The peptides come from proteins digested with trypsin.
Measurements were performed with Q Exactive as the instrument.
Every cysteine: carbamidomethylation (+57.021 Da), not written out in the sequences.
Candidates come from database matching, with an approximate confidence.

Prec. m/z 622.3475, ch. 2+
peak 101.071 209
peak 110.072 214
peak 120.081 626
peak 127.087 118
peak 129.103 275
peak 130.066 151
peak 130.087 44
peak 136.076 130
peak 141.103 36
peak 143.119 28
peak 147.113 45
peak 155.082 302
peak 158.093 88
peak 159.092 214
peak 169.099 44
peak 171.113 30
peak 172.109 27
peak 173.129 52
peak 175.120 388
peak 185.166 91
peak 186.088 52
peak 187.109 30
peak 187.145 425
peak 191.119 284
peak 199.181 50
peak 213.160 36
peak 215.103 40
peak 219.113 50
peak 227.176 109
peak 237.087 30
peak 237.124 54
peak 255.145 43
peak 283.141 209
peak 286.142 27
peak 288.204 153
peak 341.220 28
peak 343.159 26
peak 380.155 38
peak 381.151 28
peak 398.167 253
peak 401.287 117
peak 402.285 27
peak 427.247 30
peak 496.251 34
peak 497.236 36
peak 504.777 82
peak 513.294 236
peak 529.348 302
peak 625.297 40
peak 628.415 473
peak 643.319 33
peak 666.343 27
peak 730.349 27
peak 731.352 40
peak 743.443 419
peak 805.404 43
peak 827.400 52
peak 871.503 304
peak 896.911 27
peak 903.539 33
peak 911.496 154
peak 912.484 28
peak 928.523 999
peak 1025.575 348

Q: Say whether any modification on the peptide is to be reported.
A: None to report.

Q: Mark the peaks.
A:
ion	m/z
y1 +R	175.120
y2 +I	288.204
y3 +I	401.287
y4 +Q	529.348
y5 +V	628.415
y6 +D	743.443
y7 +Q	871.503
y8 +G	928.523
y9 +P	1025.575
y9^2	513.294
b2 +FA	219.113
y1-NH3	158.093
y7-H2O^2	427.247
y8-NH3	911.496
y9-NH3^2	504.777
a2	191.119
internal PG-CO	127.087
internal AP-CO	141.103
internal PG	155.082
internal AP	169.099
internal GQ	186.088
internal DV-CO	187.109
internal II-CO	199.181
internal DV	215.103
internal II	227.176
internal PGQ	283.141
internal VQI	341.220
internal PGQD	398.167
internal PGQDV	497.236
internal PGQDVQ	625.297
Imm-Q	101.071
Imm-F	120.081

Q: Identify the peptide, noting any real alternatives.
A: FAPGQDVQIIR, high

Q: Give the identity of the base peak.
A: Assignment for m/z 928.523: y8, i.e. the last 8 residues (GQDVQIIR), charge 1+.

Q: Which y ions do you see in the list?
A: y1, y2, y3, y4, y5, y6, y7, y8 and y9.

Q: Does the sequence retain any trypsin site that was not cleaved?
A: None present.